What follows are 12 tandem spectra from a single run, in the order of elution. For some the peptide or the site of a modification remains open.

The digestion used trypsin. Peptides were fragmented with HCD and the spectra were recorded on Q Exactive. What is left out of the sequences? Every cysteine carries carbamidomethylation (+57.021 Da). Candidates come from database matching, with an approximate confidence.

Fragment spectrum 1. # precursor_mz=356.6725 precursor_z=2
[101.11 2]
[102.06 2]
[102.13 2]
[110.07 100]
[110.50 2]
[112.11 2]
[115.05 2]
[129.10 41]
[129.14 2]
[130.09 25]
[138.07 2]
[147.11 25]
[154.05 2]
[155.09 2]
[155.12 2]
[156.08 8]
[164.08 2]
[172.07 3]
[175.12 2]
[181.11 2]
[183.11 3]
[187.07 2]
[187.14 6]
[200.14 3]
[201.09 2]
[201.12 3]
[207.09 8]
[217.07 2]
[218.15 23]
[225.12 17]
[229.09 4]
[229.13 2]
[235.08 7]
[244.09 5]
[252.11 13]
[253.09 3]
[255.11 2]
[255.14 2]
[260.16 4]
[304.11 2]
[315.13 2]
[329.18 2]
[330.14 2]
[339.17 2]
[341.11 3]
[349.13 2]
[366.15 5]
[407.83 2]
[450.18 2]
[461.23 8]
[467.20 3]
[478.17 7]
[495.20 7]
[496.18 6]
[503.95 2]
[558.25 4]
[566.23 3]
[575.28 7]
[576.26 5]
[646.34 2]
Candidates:
#1 HNGGEAK 98%
Molecular formula: C28H45N11O11; Share of listed intensity explained: 75%; Measured neutral mass: 711.330 Da
Fragment assignments: 110.07 imm. H; 129.10 y1-H2O; 130.09 y1-NH3; 147.11 y1; 218.15 y2; 252.11 b2; 461.23 y5; 575.28 y6; 235.08 b2-NH3; 478.17 b5-NH3; 495.20 b5; 366.15 b4; 244.09 int(GGE); 229.09 int(NGG); 558.25 y6-NH3; 172.07 int(NG); 201.12 y2-NH3; 200.14 y2-H2O; 467.20 a5; 566.23 b6; 102.06 imm. E; 329.18 y3-H2O; 201.09 int(EA); 115.05 int(GG); 187.07 int(GE); 315.13 int(GGEA); 349.13 b4-NH3; 101.11 imm. K

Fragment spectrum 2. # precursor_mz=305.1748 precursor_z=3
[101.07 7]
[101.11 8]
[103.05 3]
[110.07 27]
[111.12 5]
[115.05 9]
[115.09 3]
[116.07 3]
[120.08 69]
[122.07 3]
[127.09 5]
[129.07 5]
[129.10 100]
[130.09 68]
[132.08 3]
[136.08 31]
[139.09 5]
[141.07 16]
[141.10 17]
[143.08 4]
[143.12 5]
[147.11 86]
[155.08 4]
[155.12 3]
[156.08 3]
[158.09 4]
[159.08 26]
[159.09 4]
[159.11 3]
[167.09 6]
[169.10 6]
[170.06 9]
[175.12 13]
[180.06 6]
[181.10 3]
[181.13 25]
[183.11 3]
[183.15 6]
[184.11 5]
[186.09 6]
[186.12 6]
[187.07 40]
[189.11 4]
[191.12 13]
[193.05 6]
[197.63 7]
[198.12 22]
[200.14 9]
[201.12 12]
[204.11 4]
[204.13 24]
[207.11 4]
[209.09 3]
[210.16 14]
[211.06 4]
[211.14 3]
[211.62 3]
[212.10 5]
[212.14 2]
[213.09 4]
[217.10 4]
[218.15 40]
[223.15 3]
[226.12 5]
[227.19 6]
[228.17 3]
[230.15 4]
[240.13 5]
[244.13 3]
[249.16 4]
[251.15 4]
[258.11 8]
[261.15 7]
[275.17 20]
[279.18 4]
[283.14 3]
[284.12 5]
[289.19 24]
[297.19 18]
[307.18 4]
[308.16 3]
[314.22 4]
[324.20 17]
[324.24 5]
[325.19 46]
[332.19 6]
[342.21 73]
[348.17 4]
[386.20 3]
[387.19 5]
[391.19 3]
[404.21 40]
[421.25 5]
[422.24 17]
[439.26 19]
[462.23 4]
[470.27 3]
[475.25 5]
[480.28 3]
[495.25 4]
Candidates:
#1 KVNPADAAK 99%
Molecular formula: C39H68N12O13; Share of listed intensity explained: 49%; Measured neutral mass: 912.503 Da
Fragment assignments: 129.10 y1-H2O; 147.11 y1; 342.21 b3; 130.09 y1-NH3; 325.19 b3-NH3; 404.21 y4; 218.15 y2; 289.19 y3; 439.26 b4; 422.24 b4-NH3; 324.20 b3-H2O; 210.16 b2-H2O; 201.12 y2-NH3; 200.14 y2-H2O; 101.11 a1; 258.11 int(ADA); 475.25 y5; 284.12 int(PAD); 387.19 y4-NH3; 421.25 b4-H2O; 314.22 a3; 386.20 y4-H2O; 228.17 b2; 211.62 b4-NH3++; 211.14 b2-NH3

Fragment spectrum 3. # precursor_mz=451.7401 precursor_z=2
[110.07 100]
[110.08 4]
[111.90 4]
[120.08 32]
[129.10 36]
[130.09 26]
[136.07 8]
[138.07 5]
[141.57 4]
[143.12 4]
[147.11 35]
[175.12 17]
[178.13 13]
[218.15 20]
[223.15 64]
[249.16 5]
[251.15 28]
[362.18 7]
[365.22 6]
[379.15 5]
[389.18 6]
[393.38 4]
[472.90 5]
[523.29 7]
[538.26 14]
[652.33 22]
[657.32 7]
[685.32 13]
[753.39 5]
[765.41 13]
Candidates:
#1 HIETGFAK 99%
Molecular formula: C41H63N11O12; Share of listed intensity explained: 81%; Measured neutral mass: 901.466 Da
Fragment assignments: 110.07 imm. H; 223.15 a2; 129.10 y1-H2O; 147.11 y1; 120.08 imm. F; 251.15 b2; 130.09 y1-NH3; 652.33 y6; 218.15 y2; 538.26 b5; 765.41 y7; 685.32 b6; 362.18 b3-H2O; 523.29 y5; 365.22 y3

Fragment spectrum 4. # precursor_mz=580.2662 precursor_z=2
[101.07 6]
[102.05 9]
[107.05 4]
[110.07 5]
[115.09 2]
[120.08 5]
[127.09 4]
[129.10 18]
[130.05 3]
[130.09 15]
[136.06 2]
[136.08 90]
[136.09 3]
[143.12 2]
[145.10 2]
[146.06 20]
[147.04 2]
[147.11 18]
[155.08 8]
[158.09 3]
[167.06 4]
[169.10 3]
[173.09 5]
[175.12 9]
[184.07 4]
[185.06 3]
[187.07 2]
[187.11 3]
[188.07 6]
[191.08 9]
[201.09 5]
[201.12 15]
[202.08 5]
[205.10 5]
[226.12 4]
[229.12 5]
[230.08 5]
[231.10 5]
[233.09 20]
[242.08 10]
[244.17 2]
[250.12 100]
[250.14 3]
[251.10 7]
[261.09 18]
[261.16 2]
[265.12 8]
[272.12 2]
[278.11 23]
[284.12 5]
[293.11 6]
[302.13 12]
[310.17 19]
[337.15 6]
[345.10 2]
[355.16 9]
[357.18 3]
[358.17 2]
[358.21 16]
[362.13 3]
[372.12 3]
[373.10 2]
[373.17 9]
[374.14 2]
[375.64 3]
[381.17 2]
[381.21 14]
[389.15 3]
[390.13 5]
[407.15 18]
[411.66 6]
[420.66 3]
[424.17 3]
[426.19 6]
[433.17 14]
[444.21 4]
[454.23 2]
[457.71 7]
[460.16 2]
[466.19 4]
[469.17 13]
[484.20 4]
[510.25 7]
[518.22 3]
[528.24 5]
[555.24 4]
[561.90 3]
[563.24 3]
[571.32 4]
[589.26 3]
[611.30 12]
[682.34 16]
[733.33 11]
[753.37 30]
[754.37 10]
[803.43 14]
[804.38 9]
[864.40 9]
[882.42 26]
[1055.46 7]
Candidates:
#1 NYEAATEAYK 99%
Molecular formula: C51H74N12O19; Share of listed intensity explained: 56%; Measured neutral mass: 1158.518 Da
Fragment assignments: 250.12 a2; 136.08 imm. Y; 753.37 y7; 882.42 y8; 278.11 b2; 310.17 y2; 261.09 b2-NH3; 129.10 y1-H2O; 407.15 b3; 147.11 y1; 682.34 y6; 130.09 y1-NH3; 381.21 y3; 302.13 int(ATE); 611.30 y5; 373.17 int(EAAT); 102.05 imm. E; 265.12 int(YE-CO); 155.08 int(AT-H2O); 510.25 y4; 293.11 int(YE); 201.09 int(EA); 173.09 int(AT); 390.13 b3-NH3; 284.12 int(ATE-H2O); 231.10 int(TE); 389.15 b3-H2O; 272.12 int(EAA); 145.10 int(AT-CO)

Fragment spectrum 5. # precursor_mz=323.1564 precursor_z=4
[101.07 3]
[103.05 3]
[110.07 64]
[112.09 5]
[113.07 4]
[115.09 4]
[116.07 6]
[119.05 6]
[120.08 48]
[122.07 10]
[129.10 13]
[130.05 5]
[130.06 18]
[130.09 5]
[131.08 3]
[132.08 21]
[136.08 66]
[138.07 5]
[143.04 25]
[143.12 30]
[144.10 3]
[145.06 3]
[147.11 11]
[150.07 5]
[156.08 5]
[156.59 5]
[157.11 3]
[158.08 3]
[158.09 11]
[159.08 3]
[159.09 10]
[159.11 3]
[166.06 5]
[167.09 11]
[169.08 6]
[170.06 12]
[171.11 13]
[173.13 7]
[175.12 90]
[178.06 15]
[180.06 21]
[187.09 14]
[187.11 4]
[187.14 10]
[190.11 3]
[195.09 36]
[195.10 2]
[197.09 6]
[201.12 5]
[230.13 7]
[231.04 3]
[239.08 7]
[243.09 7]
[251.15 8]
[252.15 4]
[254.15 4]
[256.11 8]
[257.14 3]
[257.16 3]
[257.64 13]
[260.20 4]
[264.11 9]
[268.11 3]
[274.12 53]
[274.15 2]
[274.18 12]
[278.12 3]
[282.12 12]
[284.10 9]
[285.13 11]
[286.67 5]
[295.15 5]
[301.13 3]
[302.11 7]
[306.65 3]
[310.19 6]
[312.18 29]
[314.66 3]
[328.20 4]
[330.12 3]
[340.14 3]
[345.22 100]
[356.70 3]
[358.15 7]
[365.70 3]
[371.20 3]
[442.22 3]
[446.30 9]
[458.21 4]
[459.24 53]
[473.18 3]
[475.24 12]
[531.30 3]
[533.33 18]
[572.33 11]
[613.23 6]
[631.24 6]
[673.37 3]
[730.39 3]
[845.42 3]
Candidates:
#1 SGHYDGTIFHR 99%
Molecular formula: C57H80N18O17; Share of listed intensity explained: 38%; Measured neutral mass: 1288.596 Da
Fragment assignments: 175.12 y1; 136.08 imm. Y; 110.07 imm. H; 459.24 y3; 120.08 imm. F; 312.18 y2; 282.12 b3; 158.09 y1-NH3; 572.33 y4; 264.11 b3-H2O; 230.13 y3++; 358.15 int(GHY); 112.09 imm. R-NH3; 286.67 y4++; 156.59 y2++; 295.15 y2-NH3; 365.70 y6++; 145.06 b2; 845.42 y7; 442.22 y3-NH3; 356.70 y6-H2O++; 157.11 y1-H2O; 473.18 int(GHYD); 673.37 y5; 730.39 y6

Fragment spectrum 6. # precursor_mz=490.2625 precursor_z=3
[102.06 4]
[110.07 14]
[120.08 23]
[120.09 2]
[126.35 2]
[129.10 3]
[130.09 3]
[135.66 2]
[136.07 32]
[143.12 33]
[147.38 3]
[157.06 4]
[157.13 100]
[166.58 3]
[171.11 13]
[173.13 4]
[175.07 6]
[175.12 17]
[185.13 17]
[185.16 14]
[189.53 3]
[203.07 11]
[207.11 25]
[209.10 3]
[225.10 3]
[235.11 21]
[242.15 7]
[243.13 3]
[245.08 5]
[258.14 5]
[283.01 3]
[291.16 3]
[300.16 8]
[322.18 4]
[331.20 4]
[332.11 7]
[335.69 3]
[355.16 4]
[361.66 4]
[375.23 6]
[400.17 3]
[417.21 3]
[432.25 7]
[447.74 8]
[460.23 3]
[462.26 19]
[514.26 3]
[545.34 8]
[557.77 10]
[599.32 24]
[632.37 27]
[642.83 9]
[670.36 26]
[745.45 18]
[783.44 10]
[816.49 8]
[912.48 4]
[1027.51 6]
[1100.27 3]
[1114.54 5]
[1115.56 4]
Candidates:
#1 ALGLSDELAHSSIR 50%
#2 AIGLSDELAHSSIR 50%
Leucine and isoleucine cannot be told apart here.
Measured neutral mass: 1467.766 Da
Fragment assignments (top candidate): 157.13 a2; 143.12 int(LG-CO); 670.36 y6; 599.32 y5; 462.26 y4; 185.13 b2; 175.12 y1; 110.07 imm. H; 171.11 int(LG); 203.07 int(SD); 783.44 y7; 557.77 y10++; 642.83 y12++; 447.74 y8-H2O++; 300.16 y5++; 242.15 b3; 332.11 int(SDE); 375.23 y3; 175.07 int(SS); 1027.51 y9; 1114.54 y10; 245.08 int(DE); 258.14 int(GLS); 912.48 y8; 322.18 int(LAH); 157.06 int(SS-H2O); 102.06 imm. E; 209.10 int(AH); 243.13 int(EL); 291.16 y5-H2O++; 225.10 int(HS); 335.69 y6++; 514.26 y9++

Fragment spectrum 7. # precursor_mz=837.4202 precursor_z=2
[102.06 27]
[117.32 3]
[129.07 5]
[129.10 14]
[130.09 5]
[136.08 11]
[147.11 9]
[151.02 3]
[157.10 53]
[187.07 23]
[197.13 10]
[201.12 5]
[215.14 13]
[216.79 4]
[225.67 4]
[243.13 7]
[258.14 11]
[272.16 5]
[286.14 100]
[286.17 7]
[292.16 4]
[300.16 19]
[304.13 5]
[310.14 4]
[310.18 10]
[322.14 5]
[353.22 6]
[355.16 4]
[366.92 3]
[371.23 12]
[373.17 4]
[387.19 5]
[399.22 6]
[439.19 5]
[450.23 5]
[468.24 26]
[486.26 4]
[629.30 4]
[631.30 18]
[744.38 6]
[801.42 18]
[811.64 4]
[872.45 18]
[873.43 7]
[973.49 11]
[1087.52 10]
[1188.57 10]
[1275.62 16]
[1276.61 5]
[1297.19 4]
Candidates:
#1 VGEISTNTAGLYGTYK 99%
Molecular formula: C74H116N18O26; Share of listed intensity explained: 85%; Measured neutral mass: 1672.826 Da
Fragment assignments: 286.14 b3; 157.10 b2; 102.06 imm. E; 468.24 y4; 187.07 int(GE); 300.16 int(GEI); 801.42 y7; 631.30 y5; 872.45 y8; 1275.62 y12; 129.10 a2; 215.14 int(EI-CO); 371.23 a4; 973.49 y9; 136.08 imm. Y; 258.14 a3; 1087.52 y10; 310.18 y2; 1188.57 y11; 147.11 y1; 873.43 b9; 243.13 int(EI); 399.22 b4; 744.38 y6; 450.23 y4-H2O; 130.09 y1-NH3; 322.14 int(YGT); 201.12 int(IS); 129.07 int(AG); 387.19 int(GEIS); 292.16 y2-H2O; 486.26 b5

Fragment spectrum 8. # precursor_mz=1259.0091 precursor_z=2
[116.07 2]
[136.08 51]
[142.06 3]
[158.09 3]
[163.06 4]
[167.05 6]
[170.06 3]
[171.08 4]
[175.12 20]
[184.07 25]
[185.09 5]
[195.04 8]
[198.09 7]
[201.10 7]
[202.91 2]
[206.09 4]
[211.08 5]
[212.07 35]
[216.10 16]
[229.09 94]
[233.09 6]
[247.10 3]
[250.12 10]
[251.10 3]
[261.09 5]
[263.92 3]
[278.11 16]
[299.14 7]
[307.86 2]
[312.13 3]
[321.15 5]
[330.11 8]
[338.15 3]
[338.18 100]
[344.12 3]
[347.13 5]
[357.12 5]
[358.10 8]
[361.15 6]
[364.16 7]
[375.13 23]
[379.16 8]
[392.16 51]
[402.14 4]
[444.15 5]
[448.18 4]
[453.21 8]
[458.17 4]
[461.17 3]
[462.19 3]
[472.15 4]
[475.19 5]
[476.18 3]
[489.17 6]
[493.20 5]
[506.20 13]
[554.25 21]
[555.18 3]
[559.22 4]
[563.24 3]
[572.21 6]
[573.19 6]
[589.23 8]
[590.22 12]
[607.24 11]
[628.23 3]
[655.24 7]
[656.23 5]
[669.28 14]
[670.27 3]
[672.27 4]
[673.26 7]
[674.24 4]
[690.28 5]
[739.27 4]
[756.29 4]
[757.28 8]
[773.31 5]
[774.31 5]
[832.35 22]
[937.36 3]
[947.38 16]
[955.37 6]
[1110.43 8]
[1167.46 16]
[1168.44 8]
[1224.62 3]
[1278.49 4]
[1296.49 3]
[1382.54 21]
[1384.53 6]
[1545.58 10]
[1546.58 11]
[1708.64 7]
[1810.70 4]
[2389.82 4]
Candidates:
#1 NNYNTTTYYSQGYDYDTDYR 99%
Molecular formula: C110H145N27O42; Share of listed intensity explained: 73%; Measured neutral mass: 2516.004 Da
Fragment assignments: 338.18 y2; 229.09 b2; 136.08 imm. Y; 392.16 b3; 212.07 b2-NH3; 375.13 b3-NH3; 832.35 y6; 554.25 y4; 1382.54 y11; 175.12 y1; 216.10 int(NT); 947.38 y7; 1167.46 y9; 278.11 int(NY); 669.28 y5; 506.20 b4; 590.22 b5-NH3; 607.24 b5; 1546.58 y12 M+1; 250.12 int(NY-CO); 1545.58 y12; 589.23 b5-H2O; 379.16 int(YNT); 1110.43 y8; 453.21 y3; 201.10 a2; 364.16 a3; 198.09 int(NT-H2O); 1708.64 y13; 361.15 int(YNT-H2O); 233.09 int(YS-H2O); 489.17 b4-NH3; 955.37 b8-NH3; 493.20 int(NYNT); 321.15 y2-NH3; 773.31 y12++; 211.08 b2-H2O; 690.28 b6-H2O; 1278.49 y10-NH3; 158.09 y1-NH3; 251.10 int(YS)

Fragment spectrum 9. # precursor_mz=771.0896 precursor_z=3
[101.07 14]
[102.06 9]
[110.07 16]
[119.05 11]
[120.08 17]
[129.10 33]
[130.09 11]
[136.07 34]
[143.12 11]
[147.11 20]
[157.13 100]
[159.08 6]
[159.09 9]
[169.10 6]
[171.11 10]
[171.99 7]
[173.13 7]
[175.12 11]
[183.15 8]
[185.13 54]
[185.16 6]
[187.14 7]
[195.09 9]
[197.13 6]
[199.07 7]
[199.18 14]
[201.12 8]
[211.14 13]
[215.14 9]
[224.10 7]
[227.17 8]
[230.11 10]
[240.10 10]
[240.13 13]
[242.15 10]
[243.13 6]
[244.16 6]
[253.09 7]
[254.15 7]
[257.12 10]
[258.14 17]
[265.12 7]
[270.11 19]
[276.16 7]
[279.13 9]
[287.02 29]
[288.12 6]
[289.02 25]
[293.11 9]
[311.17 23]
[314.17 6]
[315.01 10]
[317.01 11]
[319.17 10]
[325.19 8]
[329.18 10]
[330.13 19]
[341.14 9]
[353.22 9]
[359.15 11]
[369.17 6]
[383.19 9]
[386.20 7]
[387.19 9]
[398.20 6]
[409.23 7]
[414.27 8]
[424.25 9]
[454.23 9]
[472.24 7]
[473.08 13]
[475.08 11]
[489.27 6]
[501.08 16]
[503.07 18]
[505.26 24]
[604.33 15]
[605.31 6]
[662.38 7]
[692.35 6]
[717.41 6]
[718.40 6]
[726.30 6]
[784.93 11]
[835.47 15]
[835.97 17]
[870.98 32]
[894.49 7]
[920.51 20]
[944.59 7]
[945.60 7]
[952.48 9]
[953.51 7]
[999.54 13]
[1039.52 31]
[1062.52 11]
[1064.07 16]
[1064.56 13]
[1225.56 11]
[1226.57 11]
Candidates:
#1 AIESAVATGRPATIQQIVTQEK 99%
Molecular formula: C99H171N29O34; Share of listed intensity explained: 45%; Measured neutral mass: 2310.247 Da
Fragment assignments: 157.13 a2; 185.13 b2; 129.10 y1-H2O; 870.98 y16++; 505.26 y4; 311.17 int(VTQ-H2O); 147.11 y1; 920.51 y17++; 270.11 int(ESA-H2O); 835.97 y15++ M+1; 258.14 y2-H2O; 1064.07 y20++; 835.47 y15++; 604.33 y5; 101.07 imm. Q; 999.54 y19++; 130.09 y1-NH3; 359.15 int(TQE); 784.93 y14++; 329.18 int(VTQ); 242.15 int(AVA); 230.11 int(ATG); 454.23 b5-H2O; 341.14 int(TQE-H2O); 383.19 b4-H2O; 387.19 y3-NH3; 102.06 imm. E; 386.20 y3-H2O; 472.24 b5; 276.16 y2; 314.17 b3; 288.12 int(ESA); 717.41 y6

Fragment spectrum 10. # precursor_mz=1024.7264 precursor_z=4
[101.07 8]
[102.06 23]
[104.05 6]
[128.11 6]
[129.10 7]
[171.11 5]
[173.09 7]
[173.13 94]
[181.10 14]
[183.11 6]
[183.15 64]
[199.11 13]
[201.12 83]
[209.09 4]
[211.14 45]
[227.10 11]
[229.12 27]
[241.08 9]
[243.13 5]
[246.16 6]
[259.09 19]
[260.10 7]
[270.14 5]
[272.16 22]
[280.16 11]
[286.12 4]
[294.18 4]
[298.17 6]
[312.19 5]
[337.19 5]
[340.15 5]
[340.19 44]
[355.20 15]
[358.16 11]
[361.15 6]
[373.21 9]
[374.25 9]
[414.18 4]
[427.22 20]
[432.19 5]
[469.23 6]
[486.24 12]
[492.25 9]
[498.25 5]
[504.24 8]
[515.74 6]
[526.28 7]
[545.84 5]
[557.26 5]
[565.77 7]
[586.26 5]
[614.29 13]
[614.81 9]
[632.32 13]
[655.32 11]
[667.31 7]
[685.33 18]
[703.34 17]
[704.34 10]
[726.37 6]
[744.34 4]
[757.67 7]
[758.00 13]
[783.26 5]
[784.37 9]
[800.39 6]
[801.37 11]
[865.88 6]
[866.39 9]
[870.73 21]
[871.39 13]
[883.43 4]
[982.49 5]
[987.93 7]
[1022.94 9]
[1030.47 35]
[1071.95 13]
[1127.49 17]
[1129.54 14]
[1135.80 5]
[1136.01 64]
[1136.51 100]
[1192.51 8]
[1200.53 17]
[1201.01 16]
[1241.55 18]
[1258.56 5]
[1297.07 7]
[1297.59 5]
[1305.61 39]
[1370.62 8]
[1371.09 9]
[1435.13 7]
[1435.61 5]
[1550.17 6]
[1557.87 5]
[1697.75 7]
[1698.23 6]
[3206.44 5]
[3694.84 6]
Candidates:
#1 TVATMQAPTVEVEEPIEPEANEEAAGTRDPEGDEEARK 90%
Molecular formula: C169H271N47O69S; Share of listed intensity explained: 80%; Measured neutral mass: 4094.876 Da
Fragment assignments: 1136.51 y21++ M+1; 173.13 a2; 201.12 b2; 183.15 int(PI-CO); 1136.01 y21++; 211.14 int(PI); 340.19 int(EPI); 1305.61 y24++; 1030.47 y9; 229.12 int(VE); 102.06 imm. E; 272.16 b3; 870.73 y24+++; 427.22 int(PTVE); 259.09 int(EE); 685.33 b7-H2O; 1200.53 y22++; 703.34 b7; 1127.49 y10-H2O; 355.20 b4-H2O; 181.10 int(PT-H2O); 1129.54 b11; 758.00 y21+++ M+1; 199.11 int(PT); 632.32 y5; 614.29 b6-H2O; 486.24 b5-H2O; 358.16 int(EVE); 801.37 y15++; 227.10 int(EP); 280.16 int(PTV-H2O); 655.32 int(PTVEVE); 241.08 int(EE-H2O); 1022.94 y19++; 374.25 y3; 373.21 b4; 866.39 y16++ M+1; 504.24 b5; 101.07 imm. Q; 757.67 y21+++; 129.10 y1-H2O; 1297.07 y24-NH3++; 173.09 int(AT); 526.28 int(PTVEV); 260.10 int(MQ); 361.15 int(TMQ); 298.17 int(PTV); 104.05 imm. M; 800.39 b8; 515.74 y9++; 183.11 b2-H2O; 865.88 y16++; 469.23 int(EEPI); 432.19 int(ATMQ); 270.14 int(APT); 982.49 b10-H2O; 171.11 int(VA); 243.13 int(IE); 340.15 int(EVE-H2O); 883.43 b9-H2O; 209.09 int(EP-H2O)

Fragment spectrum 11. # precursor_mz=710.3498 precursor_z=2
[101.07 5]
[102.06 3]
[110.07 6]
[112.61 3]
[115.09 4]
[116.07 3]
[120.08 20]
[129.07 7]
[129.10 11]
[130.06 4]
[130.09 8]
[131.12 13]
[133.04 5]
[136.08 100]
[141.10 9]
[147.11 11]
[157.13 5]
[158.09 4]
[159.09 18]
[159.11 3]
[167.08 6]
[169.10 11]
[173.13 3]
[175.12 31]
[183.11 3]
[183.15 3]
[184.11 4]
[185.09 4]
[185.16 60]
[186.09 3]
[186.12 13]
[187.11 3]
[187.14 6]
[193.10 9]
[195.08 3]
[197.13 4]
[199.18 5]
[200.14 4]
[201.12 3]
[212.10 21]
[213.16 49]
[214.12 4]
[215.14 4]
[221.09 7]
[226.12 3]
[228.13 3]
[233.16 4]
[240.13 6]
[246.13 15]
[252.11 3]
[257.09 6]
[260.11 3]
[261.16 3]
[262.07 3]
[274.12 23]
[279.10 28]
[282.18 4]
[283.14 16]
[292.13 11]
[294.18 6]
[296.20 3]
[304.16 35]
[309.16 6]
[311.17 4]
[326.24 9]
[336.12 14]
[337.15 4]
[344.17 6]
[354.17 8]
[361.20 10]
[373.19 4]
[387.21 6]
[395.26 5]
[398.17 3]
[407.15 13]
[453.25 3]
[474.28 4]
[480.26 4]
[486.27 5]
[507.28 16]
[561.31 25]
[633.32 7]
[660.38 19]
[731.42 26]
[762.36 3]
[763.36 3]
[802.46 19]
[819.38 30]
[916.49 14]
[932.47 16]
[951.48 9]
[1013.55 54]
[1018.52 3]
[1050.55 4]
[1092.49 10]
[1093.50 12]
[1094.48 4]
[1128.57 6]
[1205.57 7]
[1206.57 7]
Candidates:
#1 AGYDPNAAVSLWR 99%
Molecular formula: C64H94N18O19; Share of listed intensity explained: 43%; Measured neutral mass: 1418.685 Da
Fragment assignments: 136.08 imm. Y; 1013.55 y9; 175.12 y1; 731.42 y6; 561.31 y4; 274.12 b3-H2O; 802.46 y7; 660.38 y5; 159.09 imm. W; 283.14 int(PNA); 507.28 y9++; 916.49 y8; 336.12 int(GYD); 407.15 b4; 292.13 b3; 361.20 y2; 354.17 int(PNAA); 129.07 b2; 1128.57 y10; 344.17 y2-NH3; 486.27 int(VSLW); 101.07 a2; 158.09 y1-NH3; 474.28 y3; 453.25 int(PNAAV); 398.17 int(DPNA)

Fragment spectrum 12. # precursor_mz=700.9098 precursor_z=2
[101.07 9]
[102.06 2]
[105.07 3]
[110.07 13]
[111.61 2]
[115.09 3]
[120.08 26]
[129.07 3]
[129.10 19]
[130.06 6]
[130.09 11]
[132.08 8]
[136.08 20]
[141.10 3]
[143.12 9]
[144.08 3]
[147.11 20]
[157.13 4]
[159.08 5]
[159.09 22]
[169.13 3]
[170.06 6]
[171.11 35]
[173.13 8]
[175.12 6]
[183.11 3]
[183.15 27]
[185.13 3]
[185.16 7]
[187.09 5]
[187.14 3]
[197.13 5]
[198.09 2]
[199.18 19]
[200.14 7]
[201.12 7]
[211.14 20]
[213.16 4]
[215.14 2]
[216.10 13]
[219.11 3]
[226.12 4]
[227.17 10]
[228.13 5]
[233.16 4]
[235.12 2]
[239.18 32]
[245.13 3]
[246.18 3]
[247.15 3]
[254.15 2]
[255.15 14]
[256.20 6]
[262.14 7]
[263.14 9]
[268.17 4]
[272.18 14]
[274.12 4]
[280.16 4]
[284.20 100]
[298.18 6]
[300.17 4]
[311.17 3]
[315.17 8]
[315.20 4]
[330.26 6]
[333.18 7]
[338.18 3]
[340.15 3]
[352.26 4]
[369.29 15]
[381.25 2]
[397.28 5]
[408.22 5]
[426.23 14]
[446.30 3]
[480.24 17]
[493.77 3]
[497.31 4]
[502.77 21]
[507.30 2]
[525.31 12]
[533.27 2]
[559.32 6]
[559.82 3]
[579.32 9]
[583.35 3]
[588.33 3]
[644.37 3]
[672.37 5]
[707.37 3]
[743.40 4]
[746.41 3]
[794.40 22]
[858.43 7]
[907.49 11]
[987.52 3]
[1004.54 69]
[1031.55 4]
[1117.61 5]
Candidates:
#1 IGILPLSQVFADK 99%
Molecular formula: C66H109N15O18; Share of listed intensity explained: 66%; Measured neutral mass: 1399.805 Da
Fragment assignments: 284.20 b3; 1004.54 y9; 171.11 b2; 183.15 int(LP-CO); 120.08 imm. F; 794.40 y7; 502.77 y9++; 147.11 y1; 211.14 int(LP); 129.10 y1-H2O; 199.18 int(IL-CO); 480.24 y4; 369.29 a4; 426.23 int(PLSQ); 216.10 int(SQ); 525.31 int(PLSQV); 130.09 y1-NH3; 907.49 y8; 227.17 int(IL); 101.07 imm. Q; 579.32 y5; 143.12 a2; 173.13 int(LS-CO); 315.17 y3-H2O; 262.14 y2; 201.12 int(LS); 333.18 y3; 256.20 a3; 298.18 int(PLS); 559.32 y10++; 672.37 int(PLSQVF); 228.13 int(QV); 397.28 b4; 280.16 int(PLS-H2O); 707.37 y6; 493.77 y9-H2O++; 987.52 y9-NH3; 219.11 int(FA); 183.11 int(LS-H2O); 247.15 int(VF); 644.37 y12++; 198.09 int(SQ-H2O); 381.25 int(GILP)